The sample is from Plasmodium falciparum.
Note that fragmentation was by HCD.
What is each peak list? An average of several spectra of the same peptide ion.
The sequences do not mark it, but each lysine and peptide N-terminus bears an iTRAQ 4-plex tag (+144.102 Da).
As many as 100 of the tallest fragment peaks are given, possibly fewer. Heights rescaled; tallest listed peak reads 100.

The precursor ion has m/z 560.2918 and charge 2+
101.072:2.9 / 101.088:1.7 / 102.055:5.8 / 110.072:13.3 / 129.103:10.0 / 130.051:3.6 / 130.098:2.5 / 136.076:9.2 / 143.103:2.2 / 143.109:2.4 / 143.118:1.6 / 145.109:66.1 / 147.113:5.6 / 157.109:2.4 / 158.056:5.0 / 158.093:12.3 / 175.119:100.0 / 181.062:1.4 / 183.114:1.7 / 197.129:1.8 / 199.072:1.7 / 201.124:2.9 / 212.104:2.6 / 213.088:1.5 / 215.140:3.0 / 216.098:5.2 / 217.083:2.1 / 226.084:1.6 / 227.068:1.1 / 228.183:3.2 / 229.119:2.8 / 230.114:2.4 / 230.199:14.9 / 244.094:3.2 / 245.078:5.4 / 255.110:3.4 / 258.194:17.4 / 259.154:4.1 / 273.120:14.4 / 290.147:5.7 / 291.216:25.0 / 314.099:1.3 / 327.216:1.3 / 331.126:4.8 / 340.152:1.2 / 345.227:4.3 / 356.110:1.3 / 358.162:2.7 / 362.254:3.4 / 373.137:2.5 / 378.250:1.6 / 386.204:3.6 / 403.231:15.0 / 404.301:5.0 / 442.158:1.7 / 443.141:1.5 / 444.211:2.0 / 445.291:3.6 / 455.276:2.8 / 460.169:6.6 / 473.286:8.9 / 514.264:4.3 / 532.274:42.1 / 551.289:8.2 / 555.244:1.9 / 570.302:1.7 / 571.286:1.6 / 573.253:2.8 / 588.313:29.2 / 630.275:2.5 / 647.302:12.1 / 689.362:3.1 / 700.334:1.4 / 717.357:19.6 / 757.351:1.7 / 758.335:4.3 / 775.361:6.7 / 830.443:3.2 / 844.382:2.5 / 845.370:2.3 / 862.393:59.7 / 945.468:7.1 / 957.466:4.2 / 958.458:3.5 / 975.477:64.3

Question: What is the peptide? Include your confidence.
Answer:
* LSQDEIDR (firm)

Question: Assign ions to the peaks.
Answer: 175.12 is y1, 145.11 is whole tag, 862.39 is y7, 532.27 is y4, 588.31 is b4, 717.36 is b5, 258.19 is b1, 403.23 is y3, 230.20 is a1, 273.12 is y2-NH3, 158.09 is y1-NH3, 647.30 is y5, 473.29 is b3, 551.29 is precursor-H2O++, 945.47 is b7, 775.36 is y6, 460.17 is int SQDE, 102.06 is immonium E, 290.15 is y2, 245.08 is int DE, 216.10 is int SQ, 331.13 is int SQD, 758.34 is y6-NH3, 514.26 is y4-H2O, 345.23 is b2, 386.20 is y3-NH3, 445.29 is a3, 244.09 is int QD, 830.44 is b6, 689.36 is a5, 201.12 is int ID-CO, 101.07 is immonium Q, 455.28 is b3-H2O, 229.12 is int ID, 358.16 is int DEI, 844.38 is y7-H2O, 630.28 is y5-NH3, 373.14 is int QDE, 157.11 is y1-H2O, 845.37 is y7-NH3, 217.08 is int DE-CO, 570.30 is b4-H2O, 757.35 is y6-H2O, 571.29 is b4-NH3, 700.33 is b5-NH3, 327.22 is b2-H2O, 340.15 is int DEI-H2O, 227.07 is int DE-H2O

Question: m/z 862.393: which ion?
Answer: m/z 862.393 is labelled y7, which refers to the last 7 residues (SQDEIDR), charge 1+.

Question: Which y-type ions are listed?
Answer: y1, y2, y3, y4, y5, y6 and y7.